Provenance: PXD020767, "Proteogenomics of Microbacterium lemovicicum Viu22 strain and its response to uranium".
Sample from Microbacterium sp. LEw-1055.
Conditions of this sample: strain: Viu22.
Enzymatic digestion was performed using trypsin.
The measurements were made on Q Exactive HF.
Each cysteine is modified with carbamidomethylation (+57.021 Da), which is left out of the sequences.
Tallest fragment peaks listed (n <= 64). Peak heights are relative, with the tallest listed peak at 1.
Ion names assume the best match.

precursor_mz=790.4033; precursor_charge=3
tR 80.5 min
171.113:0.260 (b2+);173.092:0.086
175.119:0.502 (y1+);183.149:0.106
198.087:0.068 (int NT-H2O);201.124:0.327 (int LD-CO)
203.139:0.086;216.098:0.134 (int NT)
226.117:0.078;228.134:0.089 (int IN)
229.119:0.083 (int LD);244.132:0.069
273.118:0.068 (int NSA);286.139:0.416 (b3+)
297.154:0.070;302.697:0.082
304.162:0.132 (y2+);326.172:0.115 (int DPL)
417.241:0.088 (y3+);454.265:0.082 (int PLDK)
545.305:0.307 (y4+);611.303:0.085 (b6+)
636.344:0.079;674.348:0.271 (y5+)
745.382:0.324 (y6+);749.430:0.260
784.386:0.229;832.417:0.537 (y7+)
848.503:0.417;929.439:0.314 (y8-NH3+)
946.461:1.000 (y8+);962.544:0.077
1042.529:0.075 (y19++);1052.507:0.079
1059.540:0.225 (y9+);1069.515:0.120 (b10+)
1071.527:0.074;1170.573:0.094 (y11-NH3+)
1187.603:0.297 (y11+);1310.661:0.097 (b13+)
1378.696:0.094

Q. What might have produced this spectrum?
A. LGDPLDKNTDIGAINSAEQLER [99%]
Further peaks fit a co-eluting peptide: AAIATHALVNTAEDLA, charge 2, m/z 790.92; its peaks: 203.14 y2+, 636.34 b7+, 749.43 b8+, 848.50 b9+, 962.54 b10+, 1378.70 b14+